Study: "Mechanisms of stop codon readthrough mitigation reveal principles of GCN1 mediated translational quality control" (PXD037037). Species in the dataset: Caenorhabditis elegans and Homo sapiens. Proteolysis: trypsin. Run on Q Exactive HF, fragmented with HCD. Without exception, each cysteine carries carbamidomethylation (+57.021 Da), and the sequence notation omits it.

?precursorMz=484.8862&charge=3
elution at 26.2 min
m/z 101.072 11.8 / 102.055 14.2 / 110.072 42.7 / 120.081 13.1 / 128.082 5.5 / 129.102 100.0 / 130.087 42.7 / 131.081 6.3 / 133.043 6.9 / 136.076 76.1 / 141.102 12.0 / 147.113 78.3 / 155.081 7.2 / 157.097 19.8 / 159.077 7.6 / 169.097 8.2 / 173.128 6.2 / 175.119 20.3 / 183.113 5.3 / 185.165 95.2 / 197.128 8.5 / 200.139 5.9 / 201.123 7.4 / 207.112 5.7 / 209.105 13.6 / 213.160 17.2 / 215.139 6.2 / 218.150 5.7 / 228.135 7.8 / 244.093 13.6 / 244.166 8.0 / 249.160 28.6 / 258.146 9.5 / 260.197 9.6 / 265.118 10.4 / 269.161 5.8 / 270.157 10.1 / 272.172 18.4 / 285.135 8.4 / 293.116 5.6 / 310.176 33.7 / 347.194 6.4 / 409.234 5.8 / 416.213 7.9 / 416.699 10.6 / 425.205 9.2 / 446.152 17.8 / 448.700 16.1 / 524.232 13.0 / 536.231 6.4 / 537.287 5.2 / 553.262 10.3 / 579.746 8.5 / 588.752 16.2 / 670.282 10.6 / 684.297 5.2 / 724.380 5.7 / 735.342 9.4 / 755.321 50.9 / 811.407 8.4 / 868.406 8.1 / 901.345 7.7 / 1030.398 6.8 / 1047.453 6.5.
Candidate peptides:
  LYEGCPRDDAEK 90%
PTMs: only the fixed ones
Molecular formula: C60H93N17O23S
Monoisotopic mass: 1451.6351 Da
Precursor error: +1.2 ppm
Share of listed intensity explained: 39%
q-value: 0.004
Source protein: CUB_2 domain-containing protein (B0024.4, Q17420)
Stretches of unproven order: G4-D9, A10-E11
Annotation: 102.055 -> imm. E | 129.102 -> y1-H2O | 130.087 -> y1-NH3 | 133.043 -> imm. C(cam) | 136.076 -> imm. Y | 147.113 -> y1 | 249.160 -> a2 | 258.146 -> y2-H2O | 347.194 -> y3 | 524.232 -> y9++ | 579.746 -> y10-H2O++ | 588.752 -> y10++ | 670.282 -> y11++ | 684.297 -> internal-PRDDAE | 1047.453 -> y9
Another precursor seems to contribute: VISDQDYK (2+, m/z 484.24): 213.160 -> b2 | 310.176 -> y2 | 425.205 -> y3 | 553.262 -> y4 | 755.321 -> y6 | 868.406 -> y7